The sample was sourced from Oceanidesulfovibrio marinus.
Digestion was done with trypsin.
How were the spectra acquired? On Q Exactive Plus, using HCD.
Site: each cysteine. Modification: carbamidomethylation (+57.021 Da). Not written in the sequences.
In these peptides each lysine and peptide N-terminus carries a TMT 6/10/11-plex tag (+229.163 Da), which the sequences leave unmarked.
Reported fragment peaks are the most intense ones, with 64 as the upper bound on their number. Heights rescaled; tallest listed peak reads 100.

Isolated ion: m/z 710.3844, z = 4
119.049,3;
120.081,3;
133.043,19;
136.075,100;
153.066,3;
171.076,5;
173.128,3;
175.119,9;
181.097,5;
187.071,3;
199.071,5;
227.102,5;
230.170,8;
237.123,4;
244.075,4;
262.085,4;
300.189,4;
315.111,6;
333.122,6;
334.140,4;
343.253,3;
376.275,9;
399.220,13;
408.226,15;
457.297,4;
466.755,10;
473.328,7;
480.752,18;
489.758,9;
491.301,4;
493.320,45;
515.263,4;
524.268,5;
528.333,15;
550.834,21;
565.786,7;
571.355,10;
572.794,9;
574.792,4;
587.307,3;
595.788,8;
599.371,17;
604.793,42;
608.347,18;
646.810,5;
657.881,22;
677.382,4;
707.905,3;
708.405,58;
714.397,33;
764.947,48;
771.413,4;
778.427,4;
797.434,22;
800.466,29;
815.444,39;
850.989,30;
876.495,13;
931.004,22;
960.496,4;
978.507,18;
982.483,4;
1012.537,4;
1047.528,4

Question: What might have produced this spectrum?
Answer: LGGAADTYCTAITVDDGKPVVTR
Posterior probability: 99%

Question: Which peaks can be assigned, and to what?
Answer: 136.075 (imm(Y)), 708.405 (y11^2), 764.947 (y12^2), 493.320 (y7^2), 815.444 (b7), 714.397 (b6), 850.989 (y14^2), 800.466 (y13^2), 657.881 (y10^2), 797.434 (b7-18), 931.004 (y15^2), 550.834 (y8^2), 133.043 (imm(C(cam))), 608.347 (y9^2), 978.507 (b8), 599.371 (b5), 528.333 (b4), 571.355 (y5), 175.119 (y1), 230.170 (whole tag), 333.122 (CTA internal), 315.111 (CTA-18 internal), 244.075 (CT-18 internal), 300.189 (VVT internal), 1012.537 (y16^2), 457.297 (b3), 960.496 (b8-18), 262.085 (CT internal), 343.253 (b1), 187.071 (AD internal)

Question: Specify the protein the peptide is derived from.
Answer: Electron transfer flavoprotein subunit alpha (E8L03_08895, A0ABX6NFP0), residues 113 to 135 (shared; other genes: 1).

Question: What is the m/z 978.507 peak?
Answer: The ion b8 accounts for m/z 978.507: the first 8 residues (LGGAADTY), charge 1+.

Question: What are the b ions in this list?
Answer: b1, b3, b4, b5, b6, b7 and b8.

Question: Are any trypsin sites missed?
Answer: No, none.